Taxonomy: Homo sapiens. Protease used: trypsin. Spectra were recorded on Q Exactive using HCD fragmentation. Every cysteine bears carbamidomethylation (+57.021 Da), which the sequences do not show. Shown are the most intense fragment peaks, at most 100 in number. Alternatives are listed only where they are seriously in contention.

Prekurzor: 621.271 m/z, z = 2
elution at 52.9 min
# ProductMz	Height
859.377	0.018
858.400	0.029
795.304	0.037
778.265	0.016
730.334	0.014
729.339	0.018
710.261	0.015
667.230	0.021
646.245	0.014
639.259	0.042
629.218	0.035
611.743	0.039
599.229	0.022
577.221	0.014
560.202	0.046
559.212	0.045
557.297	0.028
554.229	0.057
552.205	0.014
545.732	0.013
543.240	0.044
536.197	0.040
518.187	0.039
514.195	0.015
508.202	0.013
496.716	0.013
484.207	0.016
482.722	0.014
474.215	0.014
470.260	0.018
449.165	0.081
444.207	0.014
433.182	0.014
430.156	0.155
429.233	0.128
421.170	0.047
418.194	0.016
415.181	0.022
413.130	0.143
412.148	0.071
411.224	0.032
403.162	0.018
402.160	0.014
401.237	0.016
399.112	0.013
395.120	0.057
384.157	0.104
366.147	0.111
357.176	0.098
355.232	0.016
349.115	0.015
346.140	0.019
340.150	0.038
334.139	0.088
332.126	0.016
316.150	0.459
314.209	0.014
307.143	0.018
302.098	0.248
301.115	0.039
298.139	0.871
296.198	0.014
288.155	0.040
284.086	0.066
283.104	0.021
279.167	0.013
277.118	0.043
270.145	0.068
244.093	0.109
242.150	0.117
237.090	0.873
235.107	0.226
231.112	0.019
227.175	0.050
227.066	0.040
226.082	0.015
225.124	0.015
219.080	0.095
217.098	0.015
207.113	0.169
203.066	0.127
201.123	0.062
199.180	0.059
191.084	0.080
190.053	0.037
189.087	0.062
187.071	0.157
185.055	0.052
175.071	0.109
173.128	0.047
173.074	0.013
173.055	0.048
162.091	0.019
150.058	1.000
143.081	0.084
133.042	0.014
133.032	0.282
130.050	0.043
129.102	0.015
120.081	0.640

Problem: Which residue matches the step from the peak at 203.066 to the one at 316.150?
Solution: The distance between the peaks is 113.084, which fits the residue mass of leucine or isoleucine (L/I), 113.084.

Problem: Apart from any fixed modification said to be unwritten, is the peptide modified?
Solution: No reportable modification.

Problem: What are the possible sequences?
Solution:
#1 DSLLQDGEFSM (99%)

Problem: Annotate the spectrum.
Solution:
* 120.08 = imm. F
* 150.06 = y1
* 173.06 = internal DG
* 173.13 = internal SL-CO
* 175.07 = a2
* 185.06 = b2-H2O
* 187.07 = internal GE
* 199.18 = internal LL-CO
* 201.12 = internal SL
* 203.07 = b2
* 207.11 = internal FS-CO
* 217.10 = internal FS-H2O
* 219.08 = y2-H2O
* 227.18 = internal LL
* 235.11 = internal FS
* 237.09 = y2
* 242.15 = internal LQ
* 244.09 = internal QD
* 277.12 = internal EF
* 284.09 = internal DGE-H2O
* 288.16 = a3
* 296.20 = internal SLL-H2O
* 298.14 = b3-H2O
* 301.12 = internal QDG
* 302.10 = internal DGE
* 314.21 = internal SLL
* 316.15 = b3
* 334.14 = internal GEF
* 355.23 = internal LLQ
* 357.18 = internal LQD
* 366.15 = y3-H2O
* 384.16 = y3
* 401.24 = a4
* 411.22 = b4-H2O
* 421.17 = internal GEFS
* 429.23 = b4
* 430.16 = internal QDGE
* 449.17 = internal DGEF
* 470.26 = internal LLQD
* 552.21 = y5-H2O
* 557.30 = b5
* 667.23 = y6-H2O
* 729.34 = b7
* 795.30 = y7-H2O